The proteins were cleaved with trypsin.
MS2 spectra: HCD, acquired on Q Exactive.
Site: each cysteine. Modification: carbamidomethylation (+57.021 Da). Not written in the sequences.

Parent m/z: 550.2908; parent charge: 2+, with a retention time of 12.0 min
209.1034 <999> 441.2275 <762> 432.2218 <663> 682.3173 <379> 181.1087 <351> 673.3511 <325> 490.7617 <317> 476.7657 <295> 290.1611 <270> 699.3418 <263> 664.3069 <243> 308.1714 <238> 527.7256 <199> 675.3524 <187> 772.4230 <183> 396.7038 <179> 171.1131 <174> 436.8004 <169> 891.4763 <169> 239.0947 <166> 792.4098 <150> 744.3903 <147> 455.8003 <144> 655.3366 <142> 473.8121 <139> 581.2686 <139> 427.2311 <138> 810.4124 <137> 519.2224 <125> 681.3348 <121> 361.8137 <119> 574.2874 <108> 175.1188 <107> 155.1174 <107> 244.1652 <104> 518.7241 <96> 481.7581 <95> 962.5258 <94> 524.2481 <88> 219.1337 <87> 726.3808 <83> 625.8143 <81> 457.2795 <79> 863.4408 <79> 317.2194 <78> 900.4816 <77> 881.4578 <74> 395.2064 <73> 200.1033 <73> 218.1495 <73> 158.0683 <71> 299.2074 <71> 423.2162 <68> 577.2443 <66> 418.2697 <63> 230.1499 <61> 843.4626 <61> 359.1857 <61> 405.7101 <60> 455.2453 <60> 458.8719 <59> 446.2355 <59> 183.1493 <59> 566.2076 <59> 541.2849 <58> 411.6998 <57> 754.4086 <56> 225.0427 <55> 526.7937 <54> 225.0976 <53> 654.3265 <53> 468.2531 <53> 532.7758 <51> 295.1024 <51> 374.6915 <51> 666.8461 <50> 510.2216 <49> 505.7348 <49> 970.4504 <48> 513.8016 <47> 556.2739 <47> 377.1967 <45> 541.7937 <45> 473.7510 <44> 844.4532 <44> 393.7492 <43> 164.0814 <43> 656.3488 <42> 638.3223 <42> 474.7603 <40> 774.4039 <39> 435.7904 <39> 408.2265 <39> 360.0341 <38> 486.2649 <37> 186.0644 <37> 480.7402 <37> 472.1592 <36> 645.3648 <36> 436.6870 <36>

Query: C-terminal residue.
Threonine [T].

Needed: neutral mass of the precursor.
With 1.00728 as the proton mass, (m/z − 1.00728) × 2 = 1098.567 Da.

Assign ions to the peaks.
171.1131: internal-AV, 181.1087: a2, 209.1034: b2, 219.1337: y2, 230.1499: internal-TK, 290.1611: b3-H2O, 299.2074: internal-KAV, 308.1714: b3, 377.1967: b4-H2O, 395.2064: b4, 396.7038: y8^2, 405.7101: b8^2, 418.2697: y4, 432.2218: b9-H2O^2, 441.2275: b9^2, 446.2355: y9^2, 481.7581: y10^2, 490.7617: b10^2, 524.2481: b5, 541.2849: precursor-H2O^2, 581.2686: b6, 664.3069: b7-H2O, 682.3173: b7, 774.4039: y8-H2O, 792.4098: y8, 810.4124: b8, 863.4408: b9-H2O, 881.4578: b9, 891.4763: y9, 962.5258: y10

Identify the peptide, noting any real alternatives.
1. HAVSEGTKAVT [99%]

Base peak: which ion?
mz=209.1034; ion=b2; description=the first 2 residues (HA), charge 1+